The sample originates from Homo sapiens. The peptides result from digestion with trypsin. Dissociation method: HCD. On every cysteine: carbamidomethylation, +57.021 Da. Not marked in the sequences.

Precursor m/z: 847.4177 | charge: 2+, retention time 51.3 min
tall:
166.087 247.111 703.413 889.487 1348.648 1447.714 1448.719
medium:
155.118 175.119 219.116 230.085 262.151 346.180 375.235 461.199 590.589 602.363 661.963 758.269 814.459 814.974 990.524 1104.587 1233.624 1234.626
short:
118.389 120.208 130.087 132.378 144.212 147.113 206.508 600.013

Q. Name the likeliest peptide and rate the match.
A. VM(+15.99)VDENTWTNLLSR [0.99]

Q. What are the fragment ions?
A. 175.119 y1; 262.151 y2; 375.235 y3; 602.363 y5; 703.413 y6; 889.487 y7; 1104.587 y9; 1233.624 y10; 1348.648 y11; 1447.714 y12; 247.111 b2; 346.180 b3; 219.116 a2; 1234.626 y10 M+1; 1448.719 y12 M+1

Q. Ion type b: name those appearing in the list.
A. b2 and b3.

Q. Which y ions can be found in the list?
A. y1, y2, y3, y5, y6, y7, y9, y10, y11 and y12.